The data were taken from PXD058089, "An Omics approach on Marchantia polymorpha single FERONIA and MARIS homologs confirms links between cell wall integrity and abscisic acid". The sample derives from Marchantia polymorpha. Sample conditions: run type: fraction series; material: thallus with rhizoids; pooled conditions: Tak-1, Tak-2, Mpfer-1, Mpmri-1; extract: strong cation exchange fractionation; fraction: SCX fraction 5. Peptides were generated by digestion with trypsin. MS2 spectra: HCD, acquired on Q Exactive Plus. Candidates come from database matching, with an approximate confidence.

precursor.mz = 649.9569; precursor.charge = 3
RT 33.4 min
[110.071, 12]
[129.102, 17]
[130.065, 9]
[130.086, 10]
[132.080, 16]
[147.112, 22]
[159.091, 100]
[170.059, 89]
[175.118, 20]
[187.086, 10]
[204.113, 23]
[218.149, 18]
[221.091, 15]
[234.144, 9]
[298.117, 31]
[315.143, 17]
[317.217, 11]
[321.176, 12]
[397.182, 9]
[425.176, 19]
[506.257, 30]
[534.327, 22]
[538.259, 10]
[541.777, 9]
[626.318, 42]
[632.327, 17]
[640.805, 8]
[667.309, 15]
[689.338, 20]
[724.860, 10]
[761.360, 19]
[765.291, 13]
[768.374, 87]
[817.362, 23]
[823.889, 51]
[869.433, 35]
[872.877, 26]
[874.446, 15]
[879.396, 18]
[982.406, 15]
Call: WQSAGS[+79.9663]PERPPPQESSK
Est. probability: 0.95
Mods: phosphorylation on S6
Chemical formula: C80H123N24O31P
Calculated monoisotopic mass: 1946.8524 Da
Precursor error: -1.8 ppm
Explained intensity: 48%
Measured neutral mass: 1946.849 Da
Fragment ions:
129.102,y1-H2O
130.086,y1-NH3
147.112,y1
159.091,imm. W
234.144,y2
298.117,b2-NH3
315.143,b2
321.176,y3
626.318,y11++
689.338,y13-H3PO4++
724.860,y14-H3PO4++
768.374,y15-H3PO4++
817.362,y15++
869.433,y8
872.877,y16-NH3++